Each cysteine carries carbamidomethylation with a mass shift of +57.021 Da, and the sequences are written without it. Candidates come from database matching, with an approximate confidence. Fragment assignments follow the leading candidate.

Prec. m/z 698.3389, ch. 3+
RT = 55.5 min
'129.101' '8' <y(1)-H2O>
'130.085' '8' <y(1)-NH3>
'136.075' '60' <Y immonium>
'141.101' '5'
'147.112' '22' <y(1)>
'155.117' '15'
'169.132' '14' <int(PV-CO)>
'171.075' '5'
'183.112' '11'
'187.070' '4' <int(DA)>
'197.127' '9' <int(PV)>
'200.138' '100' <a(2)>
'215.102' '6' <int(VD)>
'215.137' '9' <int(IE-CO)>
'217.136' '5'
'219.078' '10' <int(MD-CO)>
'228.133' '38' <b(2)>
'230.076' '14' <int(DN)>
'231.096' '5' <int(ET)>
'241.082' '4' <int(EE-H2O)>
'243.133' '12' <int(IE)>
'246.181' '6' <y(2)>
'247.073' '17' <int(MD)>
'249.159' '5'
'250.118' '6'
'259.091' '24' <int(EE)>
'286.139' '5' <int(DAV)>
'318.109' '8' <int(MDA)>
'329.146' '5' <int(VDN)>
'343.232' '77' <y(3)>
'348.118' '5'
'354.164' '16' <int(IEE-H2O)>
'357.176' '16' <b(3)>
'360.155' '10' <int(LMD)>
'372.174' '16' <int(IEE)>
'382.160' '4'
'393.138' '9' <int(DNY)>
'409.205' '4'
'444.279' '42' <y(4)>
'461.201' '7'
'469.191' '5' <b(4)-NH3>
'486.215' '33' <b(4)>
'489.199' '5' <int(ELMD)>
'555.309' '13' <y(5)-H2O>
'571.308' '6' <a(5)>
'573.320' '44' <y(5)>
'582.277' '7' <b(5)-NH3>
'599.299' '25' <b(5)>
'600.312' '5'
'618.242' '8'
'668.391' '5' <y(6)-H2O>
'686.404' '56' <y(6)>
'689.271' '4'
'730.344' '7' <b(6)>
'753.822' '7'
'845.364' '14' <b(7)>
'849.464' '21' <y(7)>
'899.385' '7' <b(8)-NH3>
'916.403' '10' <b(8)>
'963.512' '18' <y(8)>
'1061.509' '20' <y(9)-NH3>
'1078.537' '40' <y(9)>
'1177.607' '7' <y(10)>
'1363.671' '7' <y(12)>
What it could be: {"NIEELMDAVDNYIETPVK": 0.99}
Elemental formula: C91H145N21O33S; Theoretical neutral mass: 2092.0034 Da; Explained intensity: 91%; Cleavages seen: 16 of 17; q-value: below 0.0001; Neutral mass: 2091.995 Da; Order taken from the database: N1-I2

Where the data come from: Proteins were cut into peptides with trypsin. Tandem mass spectra were obtained on Orbitrap Exploris 480 by means of HCD fragmentation.